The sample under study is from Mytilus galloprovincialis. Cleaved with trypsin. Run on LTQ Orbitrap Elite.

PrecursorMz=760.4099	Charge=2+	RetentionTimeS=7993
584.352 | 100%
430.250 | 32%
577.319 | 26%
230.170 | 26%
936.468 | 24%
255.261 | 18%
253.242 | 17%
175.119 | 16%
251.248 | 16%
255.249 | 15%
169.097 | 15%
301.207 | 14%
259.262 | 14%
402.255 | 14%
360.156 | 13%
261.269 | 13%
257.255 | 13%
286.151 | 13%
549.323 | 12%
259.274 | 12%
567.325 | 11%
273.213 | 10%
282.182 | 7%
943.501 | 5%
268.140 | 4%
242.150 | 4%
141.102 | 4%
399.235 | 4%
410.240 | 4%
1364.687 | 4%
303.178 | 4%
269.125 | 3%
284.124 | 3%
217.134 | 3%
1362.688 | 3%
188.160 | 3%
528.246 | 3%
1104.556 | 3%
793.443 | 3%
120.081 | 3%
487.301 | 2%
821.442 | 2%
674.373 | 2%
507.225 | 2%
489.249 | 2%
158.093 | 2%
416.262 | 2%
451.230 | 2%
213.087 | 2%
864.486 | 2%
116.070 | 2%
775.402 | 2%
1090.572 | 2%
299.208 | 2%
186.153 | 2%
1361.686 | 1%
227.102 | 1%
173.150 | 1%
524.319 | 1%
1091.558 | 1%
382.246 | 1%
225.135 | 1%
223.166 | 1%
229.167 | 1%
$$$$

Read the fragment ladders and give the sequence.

With a charge of 2+, the precursor at m/z 760.4099 amounts to 1518.805 Da as a neutral molecule.

y series | from C-terminus | start H2O + H+ (19.018):
y1 175.119: +156.101 = R
y2 303.178: +128.059 = Q
y3 416.262: +113.084 = L/I
y4 487.301: +71.039 = A
y5 584.352: +97.051 = P
y? 943.501: +359.149 = an unread stretch
y? 1090.572: +147.071 = F
From: last y ion; to: whole peptide (MH+); difference: 429.24 = possibly A + E, after taking off the terminal +229.16 (order not shown)

From the N-terminus, the b series, with one proton (1.007) as its origin:
b1 301.207: +300.200 = A with the terminal +229.16
b2 430.250: +129.043 = E
b3 577.319: +147.069 = F
b4 674.373: +97.054 = P
b5 821.442: +147.069 = F
b6 936.468: +115.026 = D
b8 1104.556: +168.088 = possibly A + P (order not shown)
Last b -> MH+ - H2O (whole peptide): 397.25 = an unread stretch

The peptide assignment is (+229.16)-AEFPFDPAIQR, for which the calculated mass is 1518.803 Da. Telling L from I takes more than these masses.

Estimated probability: 0.99
Explained peaks: [(120.081, "imm(F)"), (141.102, "internal PA-28"), (158.093, "y1-17"), (169.097, "internal PA"), (175.119, "y1"), (213.087, "internal DP"), (230.170, "intact tag"), (242.150, "internal IQ"), (273.213, "a1"), (282.182, "internal PAI"), (284.124, "internal DPA"), (286.151, "y2-17"), (301.207, "b1"), (303.178, "y2"), (360.156, "internal PFD"), (399.235, "y3-17"), (402.255, "a2"), (410.240, "internal PAIQ"), (416.262, "y3"), (430.250, "b2"), (487.301, "y4"), (507.225, "internal FPFD"), (528.246, "internal PFDPA"), (549.323, "a3"), (567.325, "y5-17"), (577.319, "b3"), (584.352, "y5"), (674.373, "b4"), (793.443, "a5"), (821.442, "b5"), (936.468, "b6"), (943.501, "y8"), (1090.572, "y9"), (1104.556, "b8")]